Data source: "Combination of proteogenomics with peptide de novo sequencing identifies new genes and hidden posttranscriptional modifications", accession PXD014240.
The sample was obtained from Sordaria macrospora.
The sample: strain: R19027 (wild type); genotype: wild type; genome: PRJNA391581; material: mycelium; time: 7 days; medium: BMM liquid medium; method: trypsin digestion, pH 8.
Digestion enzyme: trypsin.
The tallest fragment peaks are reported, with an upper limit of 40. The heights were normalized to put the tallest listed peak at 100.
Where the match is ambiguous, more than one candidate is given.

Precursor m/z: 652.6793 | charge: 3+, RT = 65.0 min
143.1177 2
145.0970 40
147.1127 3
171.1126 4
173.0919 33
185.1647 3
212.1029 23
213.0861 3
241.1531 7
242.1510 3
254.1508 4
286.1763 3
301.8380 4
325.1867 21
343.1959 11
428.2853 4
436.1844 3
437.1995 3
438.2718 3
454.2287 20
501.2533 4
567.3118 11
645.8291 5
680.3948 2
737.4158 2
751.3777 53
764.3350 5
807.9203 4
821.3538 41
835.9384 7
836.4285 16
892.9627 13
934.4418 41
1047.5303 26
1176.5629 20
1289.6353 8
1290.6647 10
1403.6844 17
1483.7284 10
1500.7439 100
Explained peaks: 147.1127 -> y1 +K; 436.1844 -> y3 +C[+57.0215]E; 764.3350 -> y6 +GRD; 821.3538 -> y7 +G; 934.4418 -> y8 +I; 1047.5303 -> y9 +I; 1176.5629 -> y10 +E; 1289.6353 -> y11 +L; 1403.6844 -> y12 +N; 1500.7439 -> y13 +P; 835.9384 -> y15++ +GL; 173.0919 -> b2 +TA; 286.1763 -> b3 +L; 343.1959 -> b4 +G; 1483.7284 -> y13-NH3; 325.1867 -> b4-H2O; 438.2718 -> b5-H2O; 145.0970 -> a2; 143.1177 -> LG-CO internal; 171.1126 -> LG internal; 212.1029 -> PN internal; 242.1510 -> ALG internal; 454.2287 -> PNLE internal; 567.3118 -> PNLEI internal; 680.3948 -> PNLEII internal
Suggested sequence: TALGLPNLEIIGGRDC[+57.0215]EK, near certain
Intensity explained: 77% | Backbone bonds with an ion: 13 of 17 | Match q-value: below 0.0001 | Source protein: hydroxyacylglutathione hydrolase (SMACR_02597, A0A8S9A722) | Position in protein: 100-117 | Residues the ladder does not order: T1-A2, G13-D15, C16-E17